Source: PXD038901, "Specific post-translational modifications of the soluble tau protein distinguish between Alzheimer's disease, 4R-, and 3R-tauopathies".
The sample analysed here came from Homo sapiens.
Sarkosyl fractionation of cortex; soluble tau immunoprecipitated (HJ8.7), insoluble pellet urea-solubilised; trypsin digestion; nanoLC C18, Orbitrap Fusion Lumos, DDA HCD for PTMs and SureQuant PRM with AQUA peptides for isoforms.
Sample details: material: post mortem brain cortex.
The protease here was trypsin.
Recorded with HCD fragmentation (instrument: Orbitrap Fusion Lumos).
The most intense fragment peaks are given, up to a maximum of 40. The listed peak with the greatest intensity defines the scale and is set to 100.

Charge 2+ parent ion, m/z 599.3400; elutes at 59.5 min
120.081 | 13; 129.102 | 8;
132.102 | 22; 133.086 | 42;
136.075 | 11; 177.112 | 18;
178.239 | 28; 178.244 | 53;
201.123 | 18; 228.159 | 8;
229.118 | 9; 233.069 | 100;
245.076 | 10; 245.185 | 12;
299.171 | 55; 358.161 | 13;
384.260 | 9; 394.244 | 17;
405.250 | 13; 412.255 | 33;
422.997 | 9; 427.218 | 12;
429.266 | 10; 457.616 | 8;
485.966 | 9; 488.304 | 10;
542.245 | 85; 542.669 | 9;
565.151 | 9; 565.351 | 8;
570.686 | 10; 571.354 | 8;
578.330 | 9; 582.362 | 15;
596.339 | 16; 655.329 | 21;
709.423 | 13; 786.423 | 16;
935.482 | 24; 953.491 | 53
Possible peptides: {"QGLLPSLEDLL": "99%"}
PTMs: none
Share of listed intensity explained: 48%
From protein: Glutaminase kidney isoform, mitochondrial (GLS, O94925)
Specificity: one end was not made by the enzyme
Order not fixed by the main ion series: Q1-L3, P5-S6, E8-D9
Marked peaks: 542.245 = internal-PSLED, 299.171 = b3, 953.491 = b9, 412.255 = b4, 935.482 = b9-H2O, 132.102 = y1, 655.329 = internal-PSLEDL, 394.244 = b4-H2O, 596.339 = b6, 786.423 = y7, 709.423 = b7, 358.161 = internal-LED, 245.185 = y2, 427.218 = internal-PSLE, 578.330 = b6-H2O, 384.260 = a4